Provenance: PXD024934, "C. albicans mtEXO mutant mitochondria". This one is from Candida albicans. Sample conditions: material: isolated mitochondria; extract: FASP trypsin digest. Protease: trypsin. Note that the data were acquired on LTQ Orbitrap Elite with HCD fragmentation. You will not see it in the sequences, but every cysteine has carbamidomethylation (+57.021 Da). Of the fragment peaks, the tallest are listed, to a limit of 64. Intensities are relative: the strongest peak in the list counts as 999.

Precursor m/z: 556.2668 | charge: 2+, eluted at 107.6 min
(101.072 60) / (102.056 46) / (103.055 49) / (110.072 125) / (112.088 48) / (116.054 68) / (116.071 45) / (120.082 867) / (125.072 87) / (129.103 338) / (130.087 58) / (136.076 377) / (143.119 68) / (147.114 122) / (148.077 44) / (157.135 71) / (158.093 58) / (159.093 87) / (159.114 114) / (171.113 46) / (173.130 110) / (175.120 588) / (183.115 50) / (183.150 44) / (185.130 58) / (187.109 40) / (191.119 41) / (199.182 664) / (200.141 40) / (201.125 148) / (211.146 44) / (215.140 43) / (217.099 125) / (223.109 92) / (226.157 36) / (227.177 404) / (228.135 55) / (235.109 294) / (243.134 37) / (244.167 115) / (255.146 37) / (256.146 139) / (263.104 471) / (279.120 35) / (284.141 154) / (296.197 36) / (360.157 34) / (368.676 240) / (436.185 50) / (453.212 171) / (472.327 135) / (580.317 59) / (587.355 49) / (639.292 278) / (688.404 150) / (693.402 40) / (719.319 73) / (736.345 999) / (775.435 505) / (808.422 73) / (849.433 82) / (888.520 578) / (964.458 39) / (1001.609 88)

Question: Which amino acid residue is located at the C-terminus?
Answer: That is arginine (R).

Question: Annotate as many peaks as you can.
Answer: 112.088 = imm R-NH3 | 120.082 = imm F | 136.076 = imm Y | 158.093 = y1-NH3 | 159.093 = imm W | 175.120 = y1 | 183.150 = int IP-CO | 211.146 = int IP | 235.109 = a2 | 256.146 = int PW-CO | 263.104 = b2 | 284.141 = int PW | 368.676 = y5 2+ | 436.185 = y3-NH3 | 453.212 = y3 | 639.292 = y4 | 719.319 = y5-NH3 | 736.345 = y5 | 849.433 = y6 | 964.458 = y7

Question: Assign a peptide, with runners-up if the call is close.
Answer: FDIPWYDR
Confidence: confident
Close rivals: nothing close

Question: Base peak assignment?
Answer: m/z 736.345 is assigned as y5, that is, the last 5 residues (PWYDR), charge 1+.

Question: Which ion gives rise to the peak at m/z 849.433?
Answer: The peak at m/z 849.433 is y6: the last 6 residues (IPWYDR), charge 1+.

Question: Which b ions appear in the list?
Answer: b2.